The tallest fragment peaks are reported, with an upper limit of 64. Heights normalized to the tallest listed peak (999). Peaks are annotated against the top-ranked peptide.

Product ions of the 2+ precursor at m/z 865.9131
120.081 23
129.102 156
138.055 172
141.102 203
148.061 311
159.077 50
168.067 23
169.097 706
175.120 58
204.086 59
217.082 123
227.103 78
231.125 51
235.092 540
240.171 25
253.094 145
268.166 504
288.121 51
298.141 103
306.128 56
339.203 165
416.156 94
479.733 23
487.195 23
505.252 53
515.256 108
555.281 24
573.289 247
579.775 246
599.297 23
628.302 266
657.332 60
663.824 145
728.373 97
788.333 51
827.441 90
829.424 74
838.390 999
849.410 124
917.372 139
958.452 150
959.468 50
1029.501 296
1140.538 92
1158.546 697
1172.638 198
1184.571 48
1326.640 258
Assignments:
mz,ion
148.06,y1 +E
235.09,y2 +S
306.13,y3 +A
573.29,y6 +PAV
657.33,b5
728.37,b6 +A
829.42,b7 +T
958.45,b8 +E
479.73,b8²⁺
1029.50,b9 +A
515.26,b9²⁺
1158.55,b10 +E
579.78,b10²⁺
628.30,b11²⁺ +P
1326.64,b12 +A
663.82,b12²⁺
217.08,y2-H2O
288.12,y3-H2O
555.28,y6-H2O
1140.54,b10-H2O
141.10,internal PA-CO
159.08,internal AS
169.10,internal PA
227.10,internal EP
253.09,internal HD
268.17,internal PAV
298.14,internal AEP
339.20,internal PAVA
416.16,internal HDY
487.20,internal HDYA
What it could be:
- IKHDYATEAEPAVASE, very strong, 99%
Calculated monoisotopic mass: 1729.8159 Da
Precursor error: -2.5 ppm
Backbone bonds with an ion: 11 of 15
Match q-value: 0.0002
Protein match: Mitochondrial pyruvate carrier 4 (MPC4, O49636)
Location: 93-108
Precursor neutral mass: 1729.812 Da
Order not fixed by the main ion series: I1-Y5

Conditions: Origin (species): Arabidopsis thaliana. The study sought candidate interactors of post-Golgi Rab GTPases in Arabidopsis roots. GFP-tagged RAB-A5c, RAB-A2a and RAB-G3f were pulled down with anti-GFP beads from crosslinked microsomes, with untagged wild-type Col-0 plants as control, about three replicates per line. Interactor lists were ranked by comparing the proteomes. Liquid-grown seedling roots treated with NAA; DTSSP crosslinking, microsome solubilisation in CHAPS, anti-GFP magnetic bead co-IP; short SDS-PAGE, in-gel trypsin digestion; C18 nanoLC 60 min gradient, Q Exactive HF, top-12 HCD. Conditions of this sample: strain: Col-0; material: roots; treatment: naphthyl acetic acid; dose: 5 µM; time: 3 days after treatment (17 days growth); medium: 0.3x Murashige and Skoog, 1% sucrose, liquid; extract: anti-GFP co-immunoprecipitation of crosslinked microsomes. Proteins were subjected to digestion with trypsin.